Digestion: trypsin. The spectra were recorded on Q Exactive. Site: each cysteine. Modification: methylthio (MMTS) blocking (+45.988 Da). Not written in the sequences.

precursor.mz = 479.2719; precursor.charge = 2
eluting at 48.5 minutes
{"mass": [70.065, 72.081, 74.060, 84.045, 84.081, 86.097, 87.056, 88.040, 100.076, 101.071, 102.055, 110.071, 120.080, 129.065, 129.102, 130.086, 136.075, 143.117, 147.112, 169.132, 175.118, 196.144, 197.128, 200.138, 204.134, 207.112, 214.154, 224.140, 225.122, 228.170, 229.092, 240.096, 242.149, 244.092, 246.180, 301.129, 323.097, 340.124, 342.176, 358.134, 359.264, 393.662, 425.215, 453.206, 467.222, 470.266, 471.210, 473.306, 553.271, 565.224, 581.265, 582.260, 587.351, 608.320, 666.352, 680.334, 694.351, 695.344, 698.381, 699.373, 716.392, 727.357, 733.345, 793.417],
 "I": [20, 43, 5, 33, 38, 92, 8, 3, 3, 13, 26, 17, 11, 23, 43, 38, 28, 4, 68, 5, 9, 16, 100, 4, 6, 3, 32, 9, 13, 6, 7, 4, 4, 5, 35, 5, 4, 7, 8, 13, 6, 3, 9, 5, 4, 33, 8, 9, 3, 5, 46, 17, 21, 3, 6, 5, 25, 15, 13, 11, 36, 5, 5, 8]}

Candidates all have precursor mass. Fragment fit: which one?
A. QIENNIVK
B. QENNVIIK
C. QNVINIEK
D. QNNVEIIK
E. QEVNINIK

Option A. The b and y ions that match come to 7 for A, 1 for B, 2 for C, 1 for D and 1 for E.

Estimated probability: 99%
Fragment matches: immonium V at 72.081; immonium E-H2O at 84.045; immonium K-NH3 at 84.081; immonium L/I at 86.097; immonium N at 87.056; a1+ at 101.071; immonium E at 102.055; y1-H2O+ at 129.102; y1-NH3+ at 130.086; y1+ at 147.112; a2+ at 214.154; b2-H2O+ at 224.140; b2-NH3+ at 225.122; y2-H2O+ at 228.170; int NN at 229.092; b2+ at 242.149; int EN at 244.092; y2+ at 246.180; int ENN-H2O at 340.124; int NNI at 342.176; int ENN at 358.134; y3+ at 359.264; b4-H2O+ at 467.222; precursor-H2O++ at 470.266; y4+ at 473.306; b5-H2O+ at 581.265; y5+ at 587.351; b6-H2O+ at 694.351; y6-H2O+ at 698.381; y6+ at 716.392; b7-H2O+ at 793.417